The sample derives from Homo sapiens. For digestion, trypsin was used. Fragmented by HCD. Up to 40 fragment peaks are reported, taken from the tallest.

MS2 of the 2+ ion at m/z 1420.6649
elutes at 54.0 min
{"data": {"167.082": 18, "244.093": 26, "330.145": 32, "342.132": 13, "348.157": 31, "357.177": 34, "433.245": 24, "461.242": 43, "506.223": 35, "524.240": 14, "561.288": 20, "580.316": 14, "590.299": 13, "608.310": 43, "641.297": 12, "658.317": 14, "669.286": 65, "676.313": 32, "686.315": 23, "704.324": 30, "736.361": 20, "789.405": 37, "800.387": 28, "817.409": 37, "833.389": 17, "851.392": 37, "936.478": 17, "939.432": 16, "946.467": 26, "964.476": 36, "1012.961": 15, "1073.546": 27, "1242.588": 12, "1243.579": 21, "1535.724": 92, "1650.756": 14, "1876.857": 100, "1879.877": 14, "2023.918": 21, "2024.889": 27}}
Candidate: QDLPSYLFPEDPSYDANVIDDEAVK
Certainty: good
Molecular formula: C127H186N28O46 | Mass error: +2.7 ppm | Matched intensity: 69% | Backbone bonds with an ion: 11 of 24 | Order taken from the database: Q1-D2, P4-Y6, P9-E10, P12-D15, A16-V18, D21-K25
Annotation: y5+ (561.288), y6+ (676.313), y7+ (789.405), y10+ (1073.546), y14+ (1535.724), y15+ (1650.756), y17+ (1876.857), y18+ (2023.918), y22++ (1242.588), b2+ (244.093), b3+ (357.177), b6+ (704.324), b7+ (817.409), b8+ (964.476), b5-NH3+ (524.240), b6-H2O+ (686.315), b7-NH3+ (800.387), b8-H2O+ (946.467), a8+ (936.478), internal PSY-H2O (330.145), internal PED (342.132), internal PSY (348.157), internal LPSY (461.242), internal PSYLF (608.310)